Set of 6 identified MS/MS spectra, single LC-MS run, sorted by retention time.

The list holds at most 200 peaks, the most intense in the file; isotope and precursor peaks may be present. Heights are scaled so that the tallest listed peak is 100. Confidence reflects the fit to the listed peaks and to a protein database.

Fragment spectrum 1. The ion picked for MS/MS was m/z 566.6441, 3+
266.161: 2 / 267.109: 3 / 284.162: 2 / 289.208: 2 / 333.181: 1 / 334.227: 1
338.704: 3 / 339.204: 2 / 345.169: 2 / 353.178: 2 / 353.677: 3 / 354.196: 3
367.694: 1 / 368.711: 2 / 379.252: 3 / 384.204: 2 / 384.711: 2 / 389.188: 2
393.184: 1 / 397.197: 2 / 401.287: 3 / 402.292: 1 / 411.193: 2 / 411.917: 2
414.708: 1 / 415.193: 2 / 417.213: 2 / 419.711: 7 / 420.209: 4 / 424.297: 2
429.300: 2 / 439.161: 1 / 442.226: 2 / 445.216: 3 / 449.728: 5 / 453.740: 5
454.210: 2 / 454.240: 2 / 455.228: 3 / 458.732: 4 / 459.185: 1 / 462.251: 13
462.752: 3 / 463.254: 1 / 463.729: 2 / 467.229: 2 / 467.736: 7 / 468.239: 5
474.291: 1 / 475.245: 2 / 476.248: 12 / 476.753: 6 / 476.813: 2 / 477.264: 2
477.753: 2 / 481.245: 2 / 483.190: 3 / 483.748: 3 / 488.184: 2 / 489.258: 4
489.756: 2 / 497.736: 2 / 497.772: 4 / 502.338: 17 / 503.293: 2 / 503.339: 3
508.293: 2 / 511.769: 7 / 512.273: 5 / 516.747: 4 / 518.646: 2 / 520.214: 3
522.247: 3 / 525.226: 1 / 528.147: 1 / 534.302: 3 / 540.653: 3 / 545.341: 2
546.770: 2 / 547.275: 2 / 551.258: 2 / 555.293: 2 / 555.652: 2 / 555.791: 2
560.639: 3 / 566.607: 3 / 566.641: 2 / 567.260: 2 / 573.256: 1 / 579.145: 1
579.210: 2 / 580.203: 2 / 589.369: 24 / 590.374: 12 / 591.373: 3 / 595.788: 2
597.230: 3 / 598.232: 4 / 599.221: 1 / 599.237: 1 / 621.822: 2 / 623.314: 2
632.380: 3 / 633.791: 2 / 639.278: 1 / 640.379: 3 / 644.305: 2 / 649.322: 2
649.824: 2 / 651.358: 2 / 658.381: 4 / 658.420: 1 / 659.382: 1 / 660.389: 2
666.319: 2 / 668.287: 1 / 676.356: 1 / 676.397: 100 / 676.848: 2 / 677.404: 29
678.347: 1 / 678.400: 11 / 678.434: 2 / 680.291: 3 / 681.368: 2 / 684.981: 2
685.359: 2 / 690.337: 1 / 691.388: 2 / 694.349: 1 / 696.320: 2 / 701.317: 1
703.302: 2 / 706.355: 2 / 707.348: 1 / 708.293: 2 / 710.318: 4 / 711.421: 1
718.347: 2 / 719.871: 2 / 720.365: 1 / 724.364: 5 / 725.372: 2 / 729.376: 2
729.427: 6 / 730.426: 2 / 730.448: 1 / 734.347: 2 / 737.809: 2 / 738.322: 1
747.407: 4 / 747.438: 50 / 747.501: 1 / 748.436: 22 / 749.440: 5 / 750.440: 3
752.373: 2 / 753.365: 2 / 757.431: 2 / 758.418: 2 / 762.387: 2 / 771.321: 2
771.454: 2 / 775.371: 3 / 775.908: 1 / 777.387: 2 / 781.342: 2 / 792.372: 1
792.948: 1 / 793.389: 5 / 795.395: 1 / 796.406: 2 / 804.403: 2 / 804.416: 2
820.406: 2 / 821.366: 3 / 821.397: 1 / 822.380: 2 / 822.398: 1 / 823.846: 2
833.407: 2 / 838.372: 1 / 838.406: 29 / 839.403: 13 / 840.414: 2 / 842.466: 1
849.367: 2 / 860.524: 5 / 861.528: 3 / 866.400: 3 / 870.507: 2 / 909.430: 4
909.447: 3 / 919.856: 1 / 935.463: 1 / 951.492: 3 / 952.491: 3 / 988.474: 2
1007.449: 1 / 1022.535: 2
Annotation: int KH (266.16); int HE (267.11); y6²⁺ (338.70); y6²⁺ isotope (339.20); b6-H2O²⁺ (353.68); b3 (379.25); y3 (401.29); y3 isotope (402.29); b7-NH3²⁺ (411.19); b7²⁺ (419.71); b7²⁺ isotope (420.21); b8-NH3²⁺ (467.74); b8-NH3²⁺ isotope (468.24); b8²⁺ (476.25); b8²⁺ isotope (476.75); y4 (502.34); y4 isotope (503.34); b4 (508.29); b9²⁺ (511.77); b9²⁺ isotope (512.27); b10-NH3²⁺ (546.77); b10-NH3²⁺ isotope (547.28); b10²⁺ (555.29); b10²⁺ isotope (555.79); precursor-H2O³⁺ (560.64); y5 (589.37); y5 isotope (590.37); y5 2nd isotope (591.37); b5 (623.31); b12²⁺ (649.32); b12²⁺ isotope (649.82); y6-H2O (658.38); y6-H2O isotope (659.38); y6 (676.40); y6 isotope (677.40); b6-H2O (706.36); b6-NH3 (707.35); y13-H2O²⁺ (719.87); b6 (724.36); b6 isotope (725.37); y7-H2O (729.43); y7-H2O isotope (730.43); y7 (747.44); y7 isotope (748.44); y7 2nd isotope (749.44); y7 3rd isotope (750.44); b7-H2O (820.41); b7-NH3 (821.37); b7 (838.41); b7 isotope (839.40); y8 (860.52); y8 isotope (861.53); b8 (951.49); b8 isotope (952.49); b9 (1022.54)
Interpretation: LKHEDTNLASSTIIR
Estimated confidence: 99%
Bonds covered: 10 of 14; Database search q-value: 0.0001

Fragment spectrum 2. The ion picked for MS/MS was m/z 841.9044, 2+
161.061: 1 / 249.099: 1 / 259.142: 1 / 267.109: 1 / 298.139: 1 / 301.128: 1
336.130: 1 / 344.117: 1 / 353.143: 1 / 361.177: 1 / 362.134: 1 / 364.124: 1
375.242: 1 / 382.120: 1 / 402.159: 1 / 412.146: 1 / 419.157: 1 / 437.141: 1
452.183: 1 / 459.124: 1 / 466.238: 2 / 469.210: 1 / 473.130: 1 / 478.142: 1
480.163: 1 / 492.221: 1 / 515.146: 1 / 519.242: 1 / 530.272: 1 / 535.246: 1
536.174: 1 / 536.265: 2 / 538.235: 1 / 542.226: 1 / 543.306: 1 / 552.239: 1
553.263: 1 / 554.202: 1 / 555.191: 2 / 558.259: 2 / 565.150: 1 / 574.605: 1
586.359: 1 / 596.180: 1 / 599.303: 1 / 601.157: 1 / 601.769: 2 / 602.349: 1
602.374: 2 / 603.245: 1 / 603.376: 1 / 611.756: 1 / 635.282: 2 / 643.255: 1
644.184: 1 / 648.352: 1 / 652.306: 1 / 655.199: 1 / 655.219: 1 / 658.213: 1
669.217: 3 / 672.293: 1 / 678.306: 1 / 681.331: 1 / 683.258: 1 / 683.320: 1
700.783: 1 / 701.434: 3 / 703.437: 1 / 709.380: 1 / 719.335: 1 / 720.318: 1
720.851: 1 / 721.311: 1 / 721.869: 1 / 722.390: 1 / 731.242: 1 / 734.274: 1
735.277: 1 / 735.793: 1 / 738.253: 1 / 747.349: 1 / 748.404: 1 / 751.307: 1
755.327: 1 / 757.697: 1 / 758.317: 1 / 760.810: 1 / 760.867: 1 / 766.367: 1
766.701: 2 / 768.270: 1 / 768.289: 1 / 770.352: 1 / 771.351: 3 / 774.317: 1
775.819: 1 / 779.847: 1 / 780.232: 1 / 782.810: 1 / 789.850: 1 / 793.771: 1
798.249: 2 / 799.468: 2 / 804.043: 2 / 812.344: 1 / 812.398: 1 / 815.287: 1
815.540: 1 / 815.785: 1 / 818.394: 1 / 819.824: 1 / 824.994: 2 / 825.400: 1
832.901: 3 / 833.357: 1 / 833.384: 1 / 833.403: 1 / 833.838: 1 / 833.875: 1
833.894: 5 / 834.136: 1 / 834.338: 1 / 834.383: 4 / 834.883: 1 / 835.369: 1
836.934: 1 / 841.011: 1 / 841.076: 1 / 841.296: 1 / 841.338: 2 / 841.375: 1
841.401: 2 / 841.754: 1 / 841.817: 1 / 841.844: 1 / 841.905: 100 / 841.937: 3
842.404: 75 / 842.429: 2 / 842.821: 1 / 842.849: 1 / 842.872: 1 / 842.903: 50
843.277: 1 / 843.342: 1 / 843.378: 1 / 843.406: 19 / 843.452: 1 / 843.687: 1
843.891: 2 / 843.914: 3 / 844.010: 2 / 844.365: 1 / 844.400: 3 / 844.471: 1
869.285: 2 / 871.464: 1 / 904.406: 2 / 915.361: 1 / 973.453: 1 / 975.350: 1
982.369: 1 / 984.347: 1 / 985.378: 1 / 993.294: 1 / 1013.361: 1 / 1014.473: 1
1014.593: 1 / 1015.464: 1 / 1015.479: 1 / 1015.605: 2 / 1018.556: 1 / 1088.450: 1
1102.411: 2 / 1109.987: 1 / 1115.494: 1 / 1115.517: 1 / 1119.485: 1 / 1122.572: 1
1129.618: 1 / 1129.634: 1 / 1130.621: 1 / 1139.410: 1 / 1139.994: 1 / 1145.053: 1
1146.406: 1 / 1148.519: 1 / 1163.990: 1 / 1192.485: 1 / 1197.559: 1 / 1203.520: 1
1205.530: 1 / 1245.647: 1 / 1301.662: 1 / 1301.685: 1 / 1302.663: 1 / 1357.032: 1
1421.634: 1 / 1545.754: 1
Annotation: b2-H2O (249.10); b2 (267.11); b3-H2O (364.12); y3 (375.24); b5-H2O (536.17); b6 (669.22); y6 (701.43); b7-H2O (780.23); b7 (798.25); precursor-H2O²⁺ (832.90); precursor-NH3²⁺ (833.38); precursor-H2O²⁺ isotope (833.40); a8 (841.30); precursor²⁺ (841.91); precursor²⁺ isotope (842.40); b8 (869.29); b9 (982.37); y9 (1014.59); y10 (1129.62); y10 isotope (1130.62); y12 (1301.66); y12 isotope (1302.66); y14 (1545.75)
Interpretation: HEDGDDEAIVVQSIR
Estimated confidence: 99%
Bonds covered: 9 of 14; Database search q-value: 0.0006

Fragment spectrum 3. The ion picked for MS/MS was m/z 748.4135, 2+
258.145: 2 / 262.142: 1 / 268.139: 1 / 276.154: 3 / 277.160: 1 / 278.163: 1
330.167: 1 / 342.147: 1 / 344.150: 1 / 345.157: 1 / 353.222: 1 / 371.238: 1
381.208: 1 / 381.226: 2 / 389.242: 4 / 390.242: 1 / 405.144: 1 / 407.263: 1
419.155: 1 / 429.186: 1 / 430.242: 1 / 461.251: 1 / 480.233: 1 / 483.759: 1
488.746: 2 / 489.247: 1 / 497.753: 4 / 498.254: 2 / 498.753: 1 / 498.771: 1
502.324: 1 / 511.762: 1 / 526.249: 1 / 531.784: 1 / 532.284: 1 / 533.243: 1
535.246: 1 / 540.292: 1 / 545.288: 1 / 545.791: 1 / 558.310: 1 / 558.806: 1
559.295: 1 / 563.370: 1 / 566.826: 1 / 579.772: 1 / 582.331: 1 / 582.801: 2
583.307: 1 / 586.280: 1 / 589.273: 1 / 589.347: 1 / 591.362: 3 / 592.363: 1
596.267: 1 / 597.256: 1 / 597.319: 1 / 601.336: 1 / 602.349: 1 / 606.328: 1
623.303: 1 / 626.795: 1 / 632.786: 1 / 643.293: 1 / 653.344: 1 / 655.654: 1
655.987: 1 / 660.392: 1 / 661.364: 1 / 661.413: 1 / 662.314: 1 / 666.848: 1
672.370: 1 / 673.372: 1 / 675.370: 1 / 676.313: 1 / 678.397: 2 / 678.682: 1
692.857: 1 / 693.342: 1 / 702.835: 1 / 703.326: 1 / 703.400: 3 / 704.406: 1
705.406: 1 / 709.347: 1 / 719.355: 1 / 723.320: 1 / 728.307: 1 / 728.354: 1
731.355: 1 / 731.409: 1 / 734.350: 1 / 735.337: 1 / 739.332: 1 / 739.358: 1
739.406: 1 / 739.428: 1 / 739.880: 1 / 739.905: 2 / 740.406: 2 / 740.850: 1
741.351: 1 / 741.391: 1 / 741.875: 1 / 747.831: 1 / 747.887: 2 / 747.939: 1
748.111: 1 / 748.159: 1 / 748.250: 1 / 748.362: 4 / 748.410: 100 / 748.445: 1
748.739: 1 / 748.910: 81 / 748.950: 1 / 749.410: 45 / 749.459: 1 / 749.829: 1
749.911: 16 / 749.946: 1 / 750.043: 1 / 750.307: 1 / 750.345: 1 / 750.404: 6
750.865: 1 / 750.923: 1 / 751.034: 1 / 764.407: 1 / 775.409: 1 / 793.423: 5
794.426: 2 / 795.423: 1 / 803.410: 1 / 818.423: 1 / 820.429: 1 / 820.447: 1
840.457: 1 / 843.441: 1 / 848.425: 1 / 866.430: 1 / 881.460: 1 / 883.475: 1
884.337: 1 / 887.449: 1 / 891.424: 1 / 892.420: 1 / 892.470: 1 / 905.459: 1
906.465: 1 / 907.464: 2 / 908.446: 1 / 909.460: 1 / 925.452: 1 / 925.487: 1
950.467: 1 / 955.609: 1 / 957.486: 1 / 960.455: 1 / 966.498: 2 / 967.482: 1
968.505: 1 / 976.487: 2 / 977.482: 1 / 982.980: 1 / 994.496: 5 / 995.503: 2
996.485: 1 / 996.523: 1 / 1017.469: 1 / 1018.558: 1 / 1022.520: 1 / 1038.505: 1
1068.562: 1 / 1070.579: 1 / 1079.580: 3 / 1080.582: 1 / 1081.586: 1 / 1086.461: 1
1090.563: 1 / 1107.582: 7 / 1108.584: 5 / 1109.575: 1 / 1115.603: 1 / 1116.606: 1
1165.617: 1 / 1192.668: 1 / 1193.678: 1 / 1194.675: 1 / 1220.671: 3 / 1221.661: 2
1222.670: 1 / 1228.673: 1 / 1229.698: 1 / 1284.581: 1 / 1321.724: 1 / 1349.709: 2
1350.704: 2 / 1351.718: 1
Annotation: y2-H2O (258.15); b2 (268.14); y2 (276.15); y2 isotope (277.16); b3 (381.23); y3 (389.24); y3 isotope (390.24); b4-NH3 (461.25); b9-H2O²⁺ (488.75); b9-H2O²⁺ isotope (489.25); b9²⁺ (497.75); b9²⁺ isotope (498.25); b9²⁺ 2nd isotope (498.75); y4 (502.32); b10-H2O²⁺ (545.29); a5 (563.37); b5 (591.36); b5 isotope (592.36); y11-NH3²⁺ (606.33); b6-H2O (660.39); b6-NH3 (661.36); b12-NH3²⁺ (666.85); b6 (678.40); y6 (703.40); y6 isotope (704.41); y6 2nd isotope (705.41); precursor-H2O²⁺ (739.41); precursor-NH3²⁺ (739.91); precursor-NH3²⁺ isotope (740.41); precursor²⁺ (748.41); precursor²⁺ isotope (748.91); precursor²⁺ 2nd isotope (749.41); precursor²⁺ 3rd isotope (749.91); b7-H2O (775.41); b7 (793.42); b7 isotope (794.43); b7 2nd isotope (795.42); y7 (818.42); y8-H2O (887.45); y8 (905.46); y8 isotope (906.47); b8 (907.46); a9 (966.50); b9-H2O (976.49); b9-H2O isotope (977.48); b9 (994.50); b9 isotope (995.50); a10 (1079.58); a10 isotope (1080.58); a10 2nd isotope (1081.59); b10-NH3 (1090.56); b10 (1107.58); b10 isotope (1108.58); y10 (1115.60); y10 isotope (1116.61); a11 (1192.67); a11 isotope (1193.68); a11 2nd isotope (1194.68); b11 (1220.67); y11 (1228.67); b12 (1349.71); b12 isotope (1350.70); b12 2nd isotope (1351.72)
Interpretation: (-17.03)-QRIPLSDNSIIEK
Estimated confidence: 99%
Bonds covered: 10 of 12; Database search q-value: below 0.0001

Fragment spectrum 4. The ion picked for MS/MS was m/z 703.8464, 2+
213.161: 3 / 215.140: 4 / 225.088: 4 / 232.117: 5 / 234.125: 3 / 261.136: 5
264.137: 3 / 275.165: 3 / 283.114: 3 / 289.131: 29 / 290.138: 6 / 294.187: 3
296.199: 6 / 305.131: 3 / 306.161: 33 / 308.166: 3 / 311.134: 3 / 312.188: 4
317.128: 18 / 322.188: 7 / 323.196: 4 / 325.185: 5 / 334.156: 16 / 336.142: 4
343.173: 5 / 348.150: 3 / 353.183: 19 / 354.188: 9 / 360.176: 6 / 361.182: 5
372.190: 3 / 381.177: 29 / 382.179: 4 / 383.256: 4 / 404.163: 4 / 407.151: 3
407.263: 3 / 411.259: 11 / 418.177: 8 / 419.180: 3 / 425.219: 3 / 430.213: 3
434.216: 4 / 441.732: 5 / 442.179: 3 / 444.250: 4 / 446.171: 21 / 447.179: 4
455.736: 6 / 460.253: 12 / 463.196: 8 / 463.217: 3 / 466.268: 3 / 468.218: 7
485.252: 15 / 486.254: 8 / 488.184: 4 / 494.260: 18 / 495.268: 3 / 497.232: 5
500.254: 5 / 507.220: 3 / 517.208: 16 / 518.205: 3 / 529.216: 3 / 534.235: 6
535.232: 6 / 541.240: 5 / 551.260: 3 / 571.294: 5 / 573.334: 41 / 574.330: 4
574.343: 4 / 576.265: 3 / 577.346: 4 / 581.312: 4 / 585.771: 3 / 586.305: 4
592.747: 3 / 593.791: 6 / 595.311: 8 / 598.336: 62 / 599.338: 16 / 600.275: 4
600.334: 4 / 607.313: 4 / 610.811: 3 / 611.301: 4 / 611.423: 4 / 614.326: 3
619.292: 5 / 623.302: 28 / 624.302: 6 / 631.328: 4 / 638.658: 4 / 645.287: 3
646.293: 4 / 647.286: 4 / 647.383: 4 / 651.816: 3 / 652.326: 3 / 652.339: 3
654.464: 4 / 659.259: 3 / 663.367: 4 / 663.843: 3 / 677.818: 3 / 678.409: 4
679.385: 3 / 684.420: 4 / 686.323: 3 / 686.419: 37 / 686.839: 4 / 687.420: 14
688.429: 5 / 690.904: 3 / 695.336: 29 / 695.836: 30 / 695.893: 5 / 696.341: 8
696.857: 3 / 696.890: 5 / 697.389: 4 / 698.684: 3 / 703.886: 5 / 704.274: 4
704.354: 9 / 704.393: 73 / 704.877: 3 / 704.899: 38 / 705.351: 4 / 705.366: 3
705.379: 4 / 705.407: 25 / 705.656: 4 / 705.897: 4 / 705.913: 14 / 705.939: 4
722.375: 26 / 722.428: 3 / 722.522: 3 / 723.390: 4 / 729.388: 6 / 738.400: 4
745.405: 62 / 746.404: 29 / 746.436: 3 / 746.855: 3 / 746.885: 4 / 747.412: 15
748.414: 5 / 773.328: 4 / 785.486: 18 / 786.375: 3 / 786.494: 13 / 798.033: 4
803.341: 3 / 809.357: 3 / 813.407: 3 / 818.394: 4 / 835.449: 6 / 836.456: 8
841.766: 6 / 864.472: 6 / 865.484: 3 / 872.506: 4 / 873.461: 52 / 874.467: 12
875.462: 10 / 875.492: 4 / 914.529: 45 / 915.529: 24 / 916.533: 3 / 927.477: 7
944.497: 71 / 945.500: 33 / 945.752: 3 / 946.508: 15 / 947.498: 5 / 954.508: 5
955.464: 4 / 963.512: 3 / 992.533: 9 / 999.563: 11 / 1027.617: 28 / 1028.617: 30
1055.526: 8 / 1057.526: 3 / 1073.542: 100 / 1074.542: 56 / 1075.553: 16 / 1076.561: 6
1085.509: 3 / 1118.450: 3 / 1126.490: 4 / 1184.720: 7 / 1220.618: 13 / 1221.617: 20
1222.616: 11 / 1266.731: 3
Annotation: a2 (306.16); y2 (322.19); b2 (334.16); int AQFL (460.25); b3 (463.20); y3 (485.25); y3 isotope (486.25); b4 (534.24); int FLYF (571.29); y4-NH3 (581.31); y4 (598.34); y4 isotope (599.34); y9²⁺ (610.81); precursor-NH3²⁺ (695.34); precursor-NH3²⁺ isotope (695.84); precursor-NH3²⁺ 2nd isotope (696.34); y5 (745.41); y5 isotope (746.40); b6 (809.36); y6 (873.46); y6 isotope (874.47); y7-NH3 (927.48); y7 (944.50); y7 isotope (945.50); y7 2nd isotope (946.51); y8-H2O (1055.53); y8 (1073.54); y8 isotope (1074.54); y8 2nd isotope (1075.55); y8 3rd isotope (1076.56); b8 (1085.51); y9 (1220.62); y9 isotope (1221.62); y9 2nd isotope (1222.62)
Interpretation: WFEAQFLYFR
Estimated confidence: 99%
Bonds covered: 8 of 9; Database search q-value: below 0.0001

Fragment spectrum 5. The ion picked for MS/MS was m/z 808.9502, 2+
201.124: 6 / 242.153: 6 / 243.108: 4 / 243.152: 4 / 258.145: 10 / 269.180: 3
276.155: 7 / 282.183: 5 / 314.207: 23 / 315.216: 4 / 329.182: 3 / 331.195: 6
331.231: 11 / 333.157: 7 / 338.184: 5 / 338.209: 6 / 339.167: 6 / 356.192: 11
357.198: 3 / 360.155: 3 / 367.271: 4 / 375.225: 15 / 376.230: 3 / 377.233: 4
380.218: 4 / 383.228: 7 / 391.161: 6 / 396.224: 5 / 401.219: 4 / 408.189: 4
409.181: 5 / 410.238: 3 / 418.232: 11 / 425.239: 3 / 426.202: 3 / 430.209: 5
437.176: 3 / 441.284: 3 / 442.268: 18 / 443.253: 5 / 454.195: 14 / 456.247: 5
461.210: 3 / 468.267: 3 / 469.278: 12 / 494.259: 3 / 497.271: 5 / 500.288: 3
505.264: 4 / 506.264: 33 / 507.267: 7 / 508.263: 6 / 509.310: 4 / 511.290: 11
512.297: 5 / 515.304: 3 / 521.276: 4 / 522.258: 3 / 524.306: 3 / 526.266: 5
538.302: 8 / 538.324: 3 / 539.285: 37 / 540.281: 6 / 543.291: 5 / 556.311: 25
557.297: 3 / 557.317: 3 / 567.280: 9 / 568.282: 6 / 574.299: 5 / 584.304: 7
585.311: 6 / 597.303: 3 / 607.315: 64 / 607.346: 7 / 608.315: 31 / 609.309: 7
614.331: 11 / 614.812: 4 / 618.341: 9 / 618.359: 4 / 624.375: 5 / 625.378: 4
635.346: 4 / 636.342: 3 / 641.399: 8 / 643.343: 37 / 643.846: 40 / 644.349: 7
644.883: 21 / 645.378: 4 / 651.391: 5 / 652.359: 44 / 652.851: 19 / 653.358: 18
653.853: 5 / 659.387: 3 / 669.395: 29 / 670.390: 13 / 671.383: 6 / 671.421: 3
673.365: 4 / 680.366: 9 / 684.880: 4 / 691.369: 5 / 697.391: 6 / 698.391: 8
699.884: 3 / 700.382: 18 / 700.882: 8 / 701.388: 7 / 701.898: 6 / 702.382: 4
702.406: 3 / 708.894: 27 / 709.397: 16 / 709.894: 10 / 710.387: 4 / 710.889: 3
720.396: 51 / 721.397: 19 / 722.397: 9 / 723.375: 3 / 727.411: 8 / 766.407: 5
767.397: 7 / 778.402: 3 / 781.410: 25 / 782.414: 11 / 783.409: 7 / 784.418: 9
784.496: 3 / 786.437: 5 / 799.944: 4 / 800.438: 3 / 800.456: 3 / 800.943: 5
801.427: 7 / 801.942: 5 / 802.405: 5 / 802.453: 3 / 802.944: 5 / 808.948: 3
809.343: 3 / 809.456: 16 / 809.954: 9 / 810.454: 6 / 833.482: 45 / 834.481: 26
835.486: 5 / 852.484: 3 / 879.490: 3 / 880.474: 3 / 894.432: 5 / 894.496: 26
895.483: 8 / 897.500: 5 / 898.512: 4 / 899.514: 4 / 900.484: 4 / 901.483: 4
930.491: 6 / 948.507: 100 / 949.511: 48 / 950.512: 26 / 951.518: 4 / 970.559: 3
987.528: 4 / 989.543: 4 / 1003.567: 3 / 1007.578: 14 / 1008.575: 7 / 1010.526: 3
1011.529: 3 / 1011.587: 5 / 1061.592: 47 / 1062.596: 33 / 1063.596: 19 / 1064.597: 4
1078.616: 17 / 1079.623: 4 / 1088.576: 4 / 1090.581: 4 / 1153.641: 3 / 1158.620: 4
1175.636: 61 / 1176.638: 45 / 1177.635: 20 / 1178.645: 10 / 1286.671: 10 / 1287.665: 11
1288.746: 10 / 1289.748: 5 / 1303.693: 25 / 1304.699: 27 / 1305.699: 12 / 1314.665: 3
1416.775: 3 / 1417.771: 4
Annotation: b2 (201.12); int IQ (242.15); int QN (243.11); y2-H2O (258.15); y2 (276.16); b3 (314.21); int IQN (356.19); int IQN isotope (357.20); y3 (375.23); y3 isotope (376.23); b4-NH3 (425.24); b4 (442.27); int DLLT (443.25); int NLDL (456.25); int TMVE (461.21); int LIQN (469.28); y4 (506.26); y4 isotope (507.27); b5-H2O (538.30); b5-NH3 (539.29); b5 (556.31); b5 isotope (557.32); y5 (607.32); y5 isotope (608.32); a6 (641.40); y11-H2O²⁺ (643.34); y11-NH3²⁺ (643.85); y11-NH3²⁺ isotope (644.35); b6-H2O (651.39); y11²⁺ (652.36); b6 (669.40); y12-H2O²⁺ (699.88); y12-NH3²⁺ (700.38); y12-NH3²⁺ isotope (700.88); y12-NH3²⁺ 2nd isotope (701.39); y6-H2O (702.38); y12²⁺ (708.89); y12²⁺ isotope (709.40); y12²⁺ 2nd isotope (709.89); y6 (720.40); y6 isotope (721.40); y6 2nd isotope (722.40); b7-H2O (766.41); b7-NH3 (767.40); b7 (784.42); precursor-H2O²⁺ (799.94); precursor²⁺ (808.95); y7 (833.48); y7 isotope (834.48); y7 2nd isotope (835.49); b8-H2O (879.49); b8-NH3 (880.47); b8 (897.50); b8 isotope (898.51); b8 2nd isotope (899.51); y8-H2O (930.49); y8 (948.51); y8 isotope (949.51); y8 2nd isotope (950.51); y8 3rd isotope (951.52); y9 (1061.59); y9 isotope (1062.60); y9 2nd isotope (1063.60); y9 3rd isotope (1064.60); y10-NH3 (1158.62); y10 (1175.64); y10 isotope (1176.64); y10 2nd isotope (1177.64); y10 3rd isotope (1178.65); y11-NH3 (1286.67); y11-NH3 isotope (1287.67); y11 (1303.69); y11 isotope (1304.70); y11 2nd isotope (1305.70); y12 (1416.78); y12 isotope (1417.77)
Interpretation: SLIQNLDLLTMVEK
Estimated confidence: 99%
Bonds covered: 11 of 13; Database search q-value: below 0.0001

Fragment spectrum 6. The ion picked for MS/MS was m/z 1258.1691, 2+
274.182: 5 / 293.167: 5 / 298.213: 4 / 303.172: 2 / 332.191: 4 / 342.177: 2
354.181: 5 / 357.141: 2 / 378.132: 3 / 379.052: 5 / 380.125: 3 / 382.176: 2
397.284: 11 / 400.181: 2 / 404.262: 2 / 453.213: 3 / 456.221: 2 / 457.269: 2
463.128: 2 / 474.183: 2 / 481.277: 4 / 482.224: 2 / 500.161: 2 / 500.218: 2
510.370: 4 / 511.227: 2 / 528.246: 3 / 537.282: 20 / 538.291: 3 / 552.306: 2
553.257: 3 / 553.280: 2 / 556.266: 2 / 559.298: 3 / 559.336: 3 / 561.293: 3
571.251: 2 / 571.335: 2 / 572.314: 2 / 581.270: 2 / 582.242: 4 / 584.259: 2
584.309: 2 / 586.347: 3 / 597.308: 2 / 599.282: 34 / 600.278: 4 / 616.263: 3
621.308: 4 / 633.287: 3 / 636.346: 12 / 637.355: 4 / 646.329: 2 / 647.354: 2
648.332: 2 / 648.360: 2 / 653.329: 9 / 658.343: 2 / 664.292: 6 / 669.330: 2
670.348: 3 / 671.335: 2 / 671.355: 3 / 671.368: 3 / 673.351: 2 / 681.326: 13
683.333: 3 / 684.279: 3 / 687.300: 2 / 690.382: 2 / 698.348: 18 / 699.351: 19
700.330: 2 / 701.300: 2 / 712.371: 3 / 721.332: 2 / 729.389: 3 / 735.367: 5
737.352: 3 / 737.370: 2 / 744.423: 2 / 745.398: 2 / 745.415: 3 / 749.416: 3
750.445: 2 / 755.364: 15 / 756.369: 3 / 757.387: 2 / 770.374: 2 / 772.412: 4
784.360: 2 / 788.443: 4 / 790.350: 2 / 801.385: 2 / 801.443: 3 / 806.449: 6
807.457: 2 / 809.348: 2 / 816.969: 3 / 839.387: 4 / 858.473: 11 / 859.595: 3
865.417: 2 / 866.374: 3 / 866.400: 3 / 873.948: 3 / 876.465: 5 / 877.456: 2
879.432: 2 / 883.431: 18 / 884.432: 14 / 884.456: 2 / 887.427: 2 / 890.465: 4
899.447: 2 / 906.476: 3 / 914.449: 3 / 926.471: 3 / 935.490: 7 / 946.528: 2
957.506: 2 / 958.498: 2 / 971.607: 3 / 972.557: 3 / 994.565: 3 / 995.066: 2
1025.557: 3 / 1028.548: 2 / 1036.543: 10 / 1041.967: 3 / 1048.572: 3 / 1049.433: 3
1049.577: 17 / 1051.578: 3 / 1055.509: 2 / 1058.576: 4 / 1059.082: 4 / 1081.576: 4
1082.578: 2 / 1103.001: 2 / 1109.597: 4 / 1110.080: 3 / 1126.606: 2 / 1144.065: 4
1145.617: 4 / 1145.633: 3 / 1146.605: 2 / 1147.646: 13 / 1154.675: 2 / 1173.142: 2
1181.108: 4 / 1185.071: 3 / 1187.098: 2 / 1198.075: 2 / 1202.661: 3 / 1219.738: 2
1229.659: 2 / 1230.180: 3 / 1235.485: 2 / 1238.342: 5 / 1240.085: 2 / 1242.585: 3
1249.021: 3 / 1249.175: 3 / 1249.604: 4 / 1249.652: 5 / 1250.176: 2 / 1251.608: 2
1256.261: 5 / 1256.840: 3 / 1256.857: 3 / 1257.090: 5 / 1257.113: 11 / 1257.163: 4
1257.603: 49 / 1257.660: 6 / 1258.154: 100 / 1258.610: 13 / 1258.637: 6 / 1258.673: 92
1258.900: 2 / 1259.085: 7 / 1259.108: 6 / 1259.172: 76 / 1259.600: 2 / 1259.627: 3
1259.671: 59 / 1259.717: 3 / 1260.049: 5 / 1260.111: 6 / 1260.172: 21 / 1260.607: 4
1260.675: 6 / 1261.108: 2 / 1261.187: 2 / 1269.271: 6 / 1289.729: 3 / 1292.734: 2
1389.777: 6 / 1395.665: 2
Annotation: b3 (298.21); y3 (332.19); b4 (397.28); b5 (510.37); y13-NH3²⁺ (636.35); y7 (744.42); y8 (801.44); y9 (858.47); b9 (926.47); y22²⁺ (1109.60); b11 (1126.61); precursor-H2O²⁺ (1249.18); precursor-NH3²⁺ (1249.65); y14 (1389.78)
Interpretation: LIAVIGDEDTVTGFLLGGIGEINAK
Estimated confidence: 90%
Bonds covered: 9 of 24; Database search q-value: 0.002; From protein: V-type proton ATPase subunit F (BJG266_LOCUS17524, A0A818JRC3)

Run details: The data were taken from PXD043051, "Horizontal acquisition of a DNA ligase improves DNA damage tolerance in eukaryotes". The sample analysed here came from Adineta vaga. Digested with trypsin. Acquisition instrument: timsTOF Pro.